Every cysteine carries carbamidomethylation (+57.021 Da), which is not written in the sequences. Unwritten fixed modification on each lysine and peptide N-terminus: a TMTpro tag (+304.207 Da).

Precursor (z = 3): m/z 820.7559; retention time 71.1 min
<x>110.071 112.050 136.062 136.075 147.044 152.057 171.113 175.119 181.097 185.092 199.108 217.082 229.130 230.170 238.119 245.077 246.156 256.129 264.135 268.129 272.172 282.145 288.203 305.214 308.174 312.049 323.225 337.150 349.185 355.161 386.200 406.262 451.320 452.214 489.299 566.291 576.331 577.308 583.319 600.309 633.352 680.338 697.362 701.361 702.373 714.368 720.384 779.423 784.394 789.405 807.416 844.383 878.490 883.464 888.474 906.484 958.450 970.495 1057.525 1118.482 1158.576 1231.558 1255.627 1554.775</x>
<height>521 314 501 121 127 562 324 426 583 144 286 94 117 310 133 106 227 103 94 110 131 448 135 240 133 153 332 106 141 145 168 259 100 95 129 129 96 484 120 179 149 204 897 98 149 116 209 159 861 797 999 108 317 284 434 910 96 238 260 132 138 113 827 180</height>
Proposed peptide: PSSGSSVPTTPTSSVSPPQEAR
Assignment confidence: 99%
Modifications: only the fixed ones
Chemical formula: C97[13C]7H171N27[15N]2O39
Monoisotopic mass: 2459.2465 Da
Error: -0.2 ppm
Bond coverage: 16 of 21
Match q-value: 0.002
Protein match: FH1/FH2 domain-containing protein 3 (FHOD3, Q2V2M9)
Neutral mass: 2459.246 Da
Residues the ladder does not order: P1-S2, P8-T10, P18-E20
Assignments: 171.11 (int. PT-CO), 175.12 (y1), 181.10 (int. PT-H2O), 185.09 (int. SP), 199.11 (int. PT), 229.13 (y2-NH3), 246.16 (y2), 264.14 (int. SPP-H2O), 282.15 (int. SPP), 305.21 (intact tag), 337.15 (int. PQE-H2O), 349.19 (y6^2+), 355.16 (int. PQE), 452.21 (int. PPQE), 489.30 (b2), 576.33 (b3), 600.31 (y5), 633.35 (b4), 680.34 (y6-NH3), 697.36 (y6), 702.37 (b5-H2O), 720.38 (b5), 779.42 (a6), 784.39 (y7), 789.41 (b6-H2O), 807.42 (b6), 878.49 (a7), 883.46 (y8), 888.47 (b7-H2O), 906.48 (b7), 970.50 (y9), 1057.53 (y10), 1158.58 (y11), 1255.63 (y12), 1554.78 (y15)

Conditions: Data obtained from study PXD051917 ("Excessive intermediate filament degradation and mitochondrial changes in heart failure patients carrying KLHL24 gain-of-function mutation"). Species of origin: Homo sapiens. Enzyme: trypsin. The mass spectrometer used was Orbitrap Exploris 480, with HCD as the fragmentation method.